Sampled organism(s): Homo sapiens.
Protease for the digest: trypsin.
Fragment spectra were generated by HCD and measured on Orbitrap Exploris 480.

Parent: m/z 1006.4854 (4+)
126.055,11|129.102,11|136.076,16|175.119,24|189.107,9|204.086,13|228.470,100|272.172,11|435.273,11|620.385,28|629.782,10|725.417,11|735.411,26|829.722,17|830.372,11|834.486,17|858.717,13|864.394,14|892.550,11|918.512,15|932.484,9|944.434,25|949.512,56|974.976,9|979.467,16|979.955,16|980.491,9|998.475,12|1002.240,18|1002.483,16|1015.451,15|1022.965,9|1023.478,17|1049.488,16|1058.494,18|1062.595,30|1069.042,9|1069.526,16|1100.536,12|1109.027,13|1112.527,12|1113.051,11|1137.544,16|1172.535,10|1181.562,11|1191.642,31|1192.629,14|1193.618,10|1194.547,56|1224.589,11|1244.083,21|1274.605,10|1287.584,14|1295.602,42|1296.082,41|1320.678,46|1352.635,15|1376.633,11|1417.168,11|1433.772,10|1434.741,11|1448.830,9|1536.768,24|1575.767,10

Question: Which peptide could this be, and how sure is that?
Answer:
#1 RVDVEESEASSSVSISHSASATGNVCIEEIDVDGKFIR [near certain, 99%]

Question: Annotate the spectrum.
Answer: 175.119 y1 | 435.273 y3 | 620.385 y5 | 735.411 y6 | 834.486 y7 | 949.512 y8 | 1062.595 y9 | 1191.642 y10 | 1320.678 y11 | 1433.772 y12 | 1536.768 y13 | 1069.042 y20 2+ | 1112.527 y21 2+ | 1224.589 y23 2+ | 944.434 b8 | 1015.451 b9 | 1575.767 b15 | 979.467 b19 2+ | 1022.965 b20 2+ | 1058.494 b21 2+ | 1109.027 b22 2+ | 1137.544 b23 2+ | 1194.547 b24 2+ | 1244.083 b25 2+ | 829.722 b25 3+ | 1295.602 b26 2+ | 932.484 y8-NH3 | 629.782 b12-H2O 2+ | 1049.488 b21-H2O 2+ | 1002.240 prec-NH3 4+ | 1002.483 prec-NH3 4+ M+1

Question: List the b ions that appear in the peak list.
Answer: b8, b9, b15, b19, b20, b21, b22, b23, b24, b25 and b26.

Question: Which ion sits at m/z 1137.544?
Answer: Peak at m/z 1137.544, assigned b23 2+: the first 23 residues (RVDVEESEASSSVSISHSASATG), charge 2+.